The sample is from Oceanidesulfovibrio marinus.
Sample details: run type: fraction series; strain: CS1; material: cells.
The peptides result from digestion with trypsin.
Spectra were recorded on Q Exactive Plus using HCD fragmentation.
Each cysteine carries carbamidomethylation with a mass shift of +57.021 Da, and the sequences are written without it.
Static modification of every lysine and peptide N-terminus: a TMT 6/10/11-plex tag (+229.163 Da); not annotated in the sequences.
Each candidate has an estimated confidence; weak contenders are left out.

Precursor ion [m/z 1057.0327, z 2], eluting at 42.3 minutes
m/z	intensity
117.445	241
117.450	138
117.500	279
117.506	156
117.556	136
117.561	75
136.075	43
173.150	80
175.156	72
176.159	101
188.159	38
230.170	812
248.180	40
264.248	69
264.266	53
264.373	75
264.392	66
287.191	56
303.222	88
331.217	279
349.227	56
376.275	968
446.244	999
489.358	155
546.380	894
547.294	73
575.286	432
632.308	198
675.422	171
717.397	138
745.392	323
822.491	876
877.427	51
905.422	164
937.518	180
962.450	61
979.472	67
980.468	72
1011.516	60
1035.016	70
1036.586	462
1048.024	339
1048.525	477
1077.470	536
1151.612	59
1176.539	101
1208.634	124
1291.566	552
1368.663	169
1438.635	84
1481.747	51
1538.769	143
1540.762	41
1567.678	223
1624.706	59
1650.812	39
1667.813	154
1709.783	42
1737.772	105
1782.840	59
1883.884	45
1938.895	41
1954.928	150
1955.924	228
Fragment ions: 376.275 -> y1, 489.358 -> y2, 546.380 -> y3, 675.422 -> y4, 822.491 -> y5, 937.518 -> y6, 1036.586 -> y7, 1151.612 -> y8, 1208.634 -> y9, 1368.663 -> y10, 1481.747 -> y11, 1538.769 -> y12, 1667.813 -> y13, 1782.840 -> y14, 331.217 -> b1, 446.244 -> b2, 575.286 -> b3, 632.308 -> b4, 745.392 -> b5, 905.422 -> b6, 962.450 -> b7, 1077.470 -> b8, 1176.539 -> b9, 1291.566 -> b10, 1438.635 -> b11, 1567.678 -> b12, 1624.706 -> b13, 1737.772 -> b14, 303.222 -> a1, 547.294 -> a3, 717.397 -> a5, 877.427 -> a6, 1709.783 -> a14, 1048.024 -> p-H2O^2, 230.170 -> intact tag, 1048.525 -> p-H2O^2+i
Putative peptide: TDEGLCGDVDFEGLK
Estimated confidence: almost certain
Alternative assignments: none found
Mods: only the fixed ones
Theoretical neutral mass: 2112.0451 Da
Precursor error: +2.7 ppm
Share of listed intensity explained: 80%
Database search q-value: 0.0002
Protein's organism: Oceanidesulfovibrio marinus
Stretches of unproven order: none